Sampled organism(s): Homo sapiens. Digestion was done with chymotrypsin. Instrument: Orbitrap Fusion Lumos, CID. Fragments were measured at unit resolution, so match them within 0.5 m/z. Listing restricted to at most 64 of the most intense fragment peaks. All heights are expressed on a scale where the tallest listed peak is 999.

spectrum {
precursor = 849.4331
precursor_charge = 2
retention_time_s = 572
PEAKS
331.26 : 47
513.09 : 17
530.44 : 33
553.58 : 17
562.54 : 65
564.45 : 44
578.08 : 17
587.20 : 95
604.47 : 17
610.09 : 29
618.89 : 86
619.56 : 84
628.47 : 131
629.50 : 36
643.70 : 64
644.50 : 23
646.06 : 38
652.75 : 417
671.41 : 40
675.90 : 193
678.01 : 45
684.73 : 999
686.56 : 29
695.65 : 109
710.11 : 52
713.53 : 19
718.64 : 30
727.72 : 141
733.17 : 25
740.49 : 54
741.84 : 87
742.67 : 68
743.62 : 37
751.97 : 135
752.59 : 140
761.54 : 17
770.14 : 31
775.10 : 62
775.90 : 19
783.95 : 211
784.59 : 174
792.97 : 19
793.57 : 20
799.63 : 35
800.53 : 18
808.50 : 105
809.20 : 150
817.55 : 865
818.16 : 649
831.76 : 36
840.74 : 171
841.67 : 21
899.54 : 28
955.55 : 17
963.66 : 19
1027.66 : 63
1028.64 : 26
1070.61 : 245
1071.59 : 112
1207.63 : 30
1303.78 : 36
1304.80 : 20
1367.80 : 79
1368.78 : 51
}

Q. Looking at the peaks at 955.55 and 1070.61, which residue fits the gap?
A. gap=115.06; residue=aspartate (D); residue mass=115.03

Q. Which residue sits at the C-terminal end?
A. L/I (leucine or isoleucine).

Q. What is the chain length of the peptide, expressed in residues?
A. A total of 14 residues.

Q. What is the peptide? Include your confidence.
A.
#1 SKDPNEKRDHM(ox)VLL - very high

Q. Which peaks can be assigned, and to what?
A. {"628.47": "y(5)", "899.54": "y(7)", "1027.66": "y(8)", "1367.80": "y(11)", "684.73": "y(11)^2", "741.84": "y(12)^2", "331.26": "b(3)", "671.41": "b(6)", "799.63": "b(7)", "955.55": "b(8)", "1070.61": "b(9)", "1207.63": "b(10)", "727.72": "b(12)^2", "783.95": "b(13)^2", "840.74": "precursor-H2O^2", "629.50": "y(5) iso1", "800.53": "b(7) iso1", "1028.64": "y(8) iso1", "1071.59": "b(9) iso1", "1368.78": "y(11) iso1"}

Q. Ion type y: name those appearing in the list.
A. y5, y7, y8, y11 and y12.